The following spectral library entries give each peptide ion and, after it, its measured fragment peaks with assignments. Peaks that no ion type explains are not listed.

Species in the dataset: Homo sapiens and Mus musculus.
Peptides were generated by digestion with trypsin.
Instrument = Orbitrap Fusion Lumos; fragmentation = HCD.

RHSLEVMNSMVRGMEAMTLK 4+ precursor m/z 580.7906
147.113	16	y1
173.128	5	internal SL-CO
191.103	7	b3++
201.123	7	internal SL
247.645	8	b4++
260.197	12	y2
294.167	9	b2
312.167	57	b5++
352.695	4	b6-H2O++
361.245	7	y3
361.701	27	b6++
363.189	7	b3-H2O
381.199	17	b3
427.221	4	b7++
466.289	6	a4
484.240	4	b8++
494.284	18	b4
563.322	5	y5
568.301	7	y10++
595.331	8	a5
623.326	95	b5
633.822	13	y11++
677.337	43	y12++
694.399	13	a6
722.394	63	b6
725.355	5	b19+++
725.849	15	y13-NH3++
734.359	100	y13++
791.367	14	y14-NH3++
799.879	59	y14++
840.904	5	y15-NH3++
849.413	21	y15++
849.915	24	y15++ isotope
853.434	13	b7
880.425	4	y8
905.418	7	y16-NH3++
913.934	13	y16++
Confidence: 99%

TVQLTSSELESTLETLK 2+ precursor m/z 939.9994
147.113	24	y1
173.128	79	a2
201.123	41	b2
325.186	12	internal QLT-H2O
329.182	100	b3
343.198	20	internal QLT
361.245	21	y3
424.256	12	b4-H2O
442.266	23	b4
472.273	11	y4-H2O
490.288	21	y4
543.316	15	b5
603.373	13	y5
791.450	40	y7
830.929	12	y15-H2O++
831.436	34	y15-NH3++
920.494	43	y8
1033.573	36	y9
1162.620	33	y10
1249.651	38	y11
1319.664	18	y12-NH3
1336.681	93	y12
1437.730	68	y13
1550.817	44	y14
1551.813	63	y14 isotope
Confidence: 99%

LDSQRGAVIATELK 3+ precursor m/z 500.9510
147.113	13	y1
201.123	18	a2
229.118	18	b2
231.098	3	internal TE
242.186	4	y2-H2O
260.197	26	y2
284.124	6	internal ATE-H2O
302.135	4	internal ATE
337.708	2	y6++
364.688	7	b7++
371.229	5	y3-H2O
389.240	5	y3
414.223	4	b8++
415.220	3	internal IATE
490.288	18	y4
543.315	4	y5-H2O
561.324	46	y5
593.352	3	y11++
627.862	4	y12-H2O++
628.361	4	y12-H2O++ isotope
636.867	81	y12++
657.332	2	b6
674.408	34	y6
685.376	12	y13-H2O++
694.381	100	y13++
700.374	6	a7
710.358	2	b7-H2O
728.369	28	b7
773.477	7	y7
799.442	10	a8
809.426	4	b8-H2O
827.437	42	b8
901.535	3	y9
940.520	3	b9
1241.646	7	b12
Confidence: 99%

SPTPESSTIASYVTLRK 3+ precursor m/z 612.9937
147.113	3	y1
157.097	20	a2
171.113	5	internal PT-CO
185.092	20	b2
199.108	11	internal PT
217.082	3	internal ES
227.103	8	internal PE
268.130	3	b3-H2O
286.140	14	b3
303.215	3	y2
308.712	4	y5++
314.135	6	internal PES
390.243	5	y6++
416.299	5	y3
433.759	9	y7++
469.278	8	y8++
502.216	4	internal PESST
512.237	3	b5
517.347	31	y4
517.952	21	y14+++
551.635	6	y15+++
583.984	3	y16+++
606.992	3	precursor-H2O+++
607.327	4	precursor-H2O+++ isotope
615.300	4	internal PESSTI
616.415	32	y5
619.860	3	y11++
663.376	14	y12++
719.391	8	y13-NH3++
727.898	11	y13++
767.419	7	y14-H2O++
769.338	13	b8-H2O
776.424	100	y14++
779.479	19	y6
787.348	13	b8
817.942	3	y15-H2O++
818.443	3	y15-H2O++ isotope
826.948	24	y15++
866.510	41	y7
882.422	5	b9-H2O
900.432	7	b9
937.547	40	y8
971.469	3	b10
1040.491	7	b11-H2O
1050.632	9	y9
1151.679	5	y10
1238.710	4	y11
1325.742	9	y12
Confidence: 99%